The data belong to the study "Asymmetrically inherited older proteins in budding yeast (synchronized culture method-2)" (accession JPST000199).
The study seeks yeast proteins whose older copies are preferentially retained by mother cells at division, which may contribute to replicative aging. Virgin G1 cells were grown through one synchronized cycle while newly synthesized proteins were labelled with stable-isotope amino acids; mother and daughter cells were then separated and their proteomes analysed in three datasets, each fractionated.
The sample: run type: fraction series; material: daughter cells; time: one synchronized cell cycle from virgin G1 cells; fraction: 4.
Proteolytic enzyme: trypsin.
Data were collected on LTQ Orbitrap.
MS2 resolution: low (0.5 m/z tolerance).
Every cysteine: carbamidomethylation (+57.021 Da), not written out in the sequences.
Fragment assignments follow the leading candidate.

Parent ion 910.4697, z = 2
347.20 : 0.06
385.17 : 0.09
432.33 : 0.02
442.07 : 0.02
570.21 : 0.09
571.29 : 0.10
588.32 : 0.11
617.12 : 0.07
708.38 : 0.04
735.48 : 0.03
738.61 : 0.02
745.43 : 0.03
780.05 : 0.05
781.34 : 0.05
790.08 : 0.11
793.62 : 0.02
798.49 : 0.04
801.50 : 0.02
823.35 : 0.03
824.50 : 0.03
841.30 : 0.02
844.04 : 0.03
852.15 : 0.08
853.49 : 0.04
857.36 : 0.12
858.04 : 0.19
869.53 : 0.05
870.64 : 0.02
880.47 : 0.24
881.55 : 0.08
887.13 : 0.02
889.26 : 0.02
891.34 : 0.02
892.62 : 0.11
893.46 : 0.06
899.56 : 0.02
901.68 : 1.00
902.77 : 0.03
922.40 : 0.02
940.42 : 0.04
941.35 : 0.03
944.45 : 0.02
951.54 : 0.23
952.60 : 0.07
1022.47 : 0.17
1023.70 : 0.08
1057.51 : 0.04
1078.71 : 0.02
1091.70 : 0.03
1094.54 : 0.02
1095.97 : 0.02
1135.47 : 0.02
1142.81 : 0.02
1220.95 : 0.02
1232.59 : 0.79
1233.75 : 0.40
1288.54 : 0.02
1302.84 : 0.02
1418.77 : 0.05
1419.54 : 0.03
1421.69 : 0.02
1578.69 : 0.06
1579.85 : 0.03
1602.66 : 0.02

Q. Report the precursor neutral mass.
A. The value is 1818.925 Da, the product of (m/z − 1.00728) and 2.

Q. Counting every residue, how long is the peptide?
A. Residues: 17.

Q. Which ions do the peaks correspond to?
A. [(432.33, "y4+"), (708.38, "y6+ +YL"), (823.35, "y7+ +D"), (880.47, "y8+ +G"), (951.54, "y9+ +A"), (1022.47, "y10+ +A"), (1232.59, "y12+ +PL"), (617.12, "y12++"), (1418.77, "y14+ +GE"), (1578.69, "y15+ +C"), (790.08, "y15++"), (588.32, "b5+"), (798.49, "b7+ +PL"), (869.53, "b8+ +A"), (940.42, "b9+ +A"), (385.17, "b3-NH3+"), (442.07, "b4-NH3+"), (570.21, "b5-H2O+"), (571.29, "b5-NH3+"), (781.34, "b7-NH3+"), (922.40, "b9-H2O+"), (1094.54, "b11-H2O+"), (901.68, "prec-H2O++"), (870.64, "b8+ iso1"), (881.55, "y8+ iso1"), (941.35, "b9+ iso1"), (952.60, "y9+ iso1"), (1233.75, "y12+ iso1"), (1579.85, "y15+ iso1")]

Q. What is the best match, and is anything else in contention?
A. QLCGEPLAAGDYLTLAK (prob. 99%)

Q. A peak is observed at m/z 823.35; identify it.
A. Identity of m/z 823.35: y7+ - the last 7 residues (DYLTLAK), charge 1+.

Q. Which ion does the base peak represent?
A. Peak m/z 901.68 -> prec-H2O++: the whole peptide after loss of water.

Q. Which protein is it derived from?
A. Protein AFG1 (AFG1, P32317), residues 366 to 382.